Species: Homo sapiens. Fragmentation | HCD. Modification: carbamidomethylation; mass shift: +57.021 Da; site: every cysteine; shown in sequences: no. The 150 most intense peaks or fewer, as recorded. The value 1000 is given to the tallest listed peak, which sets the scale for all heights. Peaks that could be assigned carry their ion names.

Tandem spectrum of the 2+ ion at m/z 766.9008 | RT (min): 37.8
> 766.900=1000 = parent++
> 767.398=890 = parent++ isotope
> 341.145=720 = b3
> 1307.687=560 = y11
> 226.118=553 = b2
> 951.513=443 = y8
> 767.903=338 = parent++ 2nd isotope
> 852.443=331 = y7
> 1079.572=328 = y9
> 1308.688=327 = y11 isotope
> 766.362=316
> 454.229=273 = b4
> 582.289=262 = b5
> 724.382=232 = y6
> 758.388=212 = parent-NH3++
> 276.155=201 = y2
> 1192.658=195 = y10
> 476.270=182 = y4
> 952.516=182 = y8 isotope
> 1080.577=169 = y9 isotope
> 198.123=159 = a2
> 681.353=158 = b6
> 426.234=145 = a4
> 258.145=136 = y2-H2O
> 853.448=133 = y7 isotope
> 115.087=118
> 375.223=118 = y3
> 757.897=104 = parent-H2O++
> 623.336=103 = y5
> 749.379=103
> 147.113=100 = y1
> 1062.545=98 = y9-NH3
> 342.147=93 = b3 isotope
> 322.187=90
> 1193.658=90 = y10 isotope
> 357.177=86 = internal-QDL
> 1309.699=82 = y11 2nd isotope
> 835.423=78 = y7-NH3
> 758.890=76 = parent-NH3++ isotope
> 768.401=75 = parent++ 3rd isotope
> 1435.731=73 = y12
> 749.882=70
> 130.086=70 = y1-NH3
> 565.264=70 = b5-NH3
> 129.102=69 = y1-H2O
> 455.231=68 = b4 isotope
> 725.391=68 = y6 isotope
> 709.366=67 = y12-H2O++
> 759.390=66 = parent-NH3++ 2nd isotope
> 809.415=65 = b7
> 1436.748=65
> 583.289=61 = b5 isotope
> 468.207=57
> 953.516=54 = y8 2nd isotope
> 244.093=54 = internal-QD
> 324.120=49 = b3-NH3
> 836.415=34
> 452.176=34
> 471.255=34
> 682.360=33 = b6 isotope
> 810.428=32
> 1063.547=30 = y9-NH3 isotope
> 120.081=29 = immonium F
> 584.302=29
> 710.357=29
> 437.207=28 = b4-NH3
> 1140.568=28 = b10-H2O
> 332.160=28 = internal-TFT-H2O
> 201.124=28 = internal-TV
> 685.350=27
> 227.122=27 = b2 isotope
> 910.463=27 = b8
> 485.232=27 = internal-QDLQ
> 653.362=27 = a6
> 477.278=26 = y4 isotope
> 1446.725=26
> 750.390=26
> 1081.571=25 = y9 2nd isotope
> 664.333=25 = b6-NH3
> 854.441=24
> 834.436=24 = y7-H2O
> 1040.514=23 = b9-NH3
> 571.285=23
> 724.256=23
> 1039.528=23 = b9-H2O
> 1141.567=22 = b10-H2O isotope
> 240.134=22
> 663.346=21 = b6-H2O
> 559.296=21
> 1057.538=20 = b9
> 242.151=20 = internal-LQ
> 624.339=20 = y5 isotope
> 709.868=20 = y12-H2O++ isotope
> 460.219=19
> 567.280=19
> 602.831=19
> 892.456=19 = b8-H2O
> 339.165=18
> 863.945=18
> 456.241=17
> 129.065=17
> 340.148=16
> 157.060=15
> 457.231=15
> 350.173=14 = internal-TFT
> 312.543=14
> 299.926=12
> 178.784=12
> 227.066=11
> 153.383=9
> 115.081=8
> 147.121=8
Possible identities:
* PQDLQVQTFTVEK - high, 99%
Modifications: none
Formula: C68H109N17O23
Theoretical neutral mass: 1531.7882 Da
Share of listed intensity explained: 88%
Backbone bonds with an ion: 12 of 12
Protein match: Catenin alpha-3 (CTNNA3, Q9UI47)
Protein positions: 13-25
Precursor neutral mass: 1531.787 Da